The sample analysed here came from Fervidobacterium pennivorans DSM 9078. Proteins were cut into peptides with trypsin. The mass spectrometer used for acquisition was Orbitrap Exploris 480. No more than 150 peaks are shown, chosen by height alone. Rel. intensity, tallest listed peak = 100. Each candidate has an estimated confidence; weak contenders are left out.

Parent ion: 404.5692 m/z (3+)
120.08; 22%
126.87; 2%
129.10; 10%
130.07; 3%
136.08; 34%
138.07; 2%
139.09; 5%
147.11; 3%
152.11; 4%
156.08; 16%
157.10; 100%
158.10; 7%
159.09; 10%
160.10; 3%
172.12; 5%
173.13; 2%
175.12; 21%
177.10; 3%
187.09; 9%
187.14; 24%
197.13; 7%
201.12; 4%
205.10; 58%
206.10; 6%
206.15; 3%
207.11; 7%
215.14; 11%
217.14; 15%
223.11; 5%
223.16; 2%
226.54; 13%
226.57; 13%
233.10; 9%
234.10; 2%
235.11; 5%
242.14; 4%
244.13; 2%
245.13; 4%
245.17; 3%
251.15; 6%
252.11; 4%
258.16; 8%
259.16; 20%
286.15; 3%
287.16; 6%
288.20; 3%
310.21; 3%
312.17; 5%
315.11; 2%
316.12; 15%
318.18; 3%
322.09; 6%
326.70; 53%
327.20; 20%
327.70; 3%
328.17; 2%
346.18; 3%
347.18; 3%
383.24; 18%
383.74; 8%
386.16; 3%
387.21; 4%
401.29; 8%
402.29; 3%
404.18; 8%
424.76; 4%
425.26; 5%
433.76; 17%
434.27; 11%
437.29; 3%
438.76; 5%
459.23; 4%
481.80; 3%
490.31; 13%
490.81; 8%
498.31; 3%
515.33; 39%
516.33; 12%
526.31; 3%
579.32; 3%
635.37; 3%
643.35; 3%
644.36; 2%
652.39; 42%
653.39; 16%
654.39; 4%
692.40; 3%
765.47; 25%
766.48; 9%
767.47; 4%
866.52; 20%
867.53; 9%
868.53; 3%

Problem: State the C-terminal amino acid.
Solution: It is arginine (R).

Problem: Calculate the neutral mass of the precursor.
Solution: Subtract 1.00728 from the m/z and multiply the result by 3: 1210.686 Da.

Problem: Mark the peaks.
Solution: 175.12 [y1+], 187.14 [internal LT-CO], 197.13 [internal LT-H2O], 205.10 [a2+], 206.10 [a2+ iso1], 215.14 [internal LT], 217.14 [internal ML-CO], 223.16 [internal LH-CO], 233.10 [b2+], 234.10 [b2+ iso1], 245.13 [internal ML], 251.15 [internal LH], 252.11 [internal HN], 288.20 [y2+], 318.18 [a3+], 326.70 [y5++], 327.20 [y5++ iso1], 327.70 [y5++ iso2], 328.17 [b3-H2O+], 346.18 [b3+], 383.24 [y6++], 383.74 [y6++ iso1], 401.29 [y3+], 402.29 [y3+ iso1], 424.76 [y7-H2O++], 433.76 [y7++], 434.27 [y7++ iso1], 481.80 [y8-NH3++], 490.31 [y8++], 490.81 [y8++ iso1], 515.33 [y4+], 516.33 [y4+ iso1], 635.37 [y5-NH3+], 652.39 [y5+], 653.39 [y5+ iso1], 654.39 [y5+ iso2], 765.47 [y6+], 766.48 [y6+ iso1], 866.52 [y7+], 867.53 [y7+ iso1], 868.53 [y7+ iso2]

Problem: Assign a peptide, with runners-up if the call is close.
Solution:
1) TMLTLHNLIR	0.99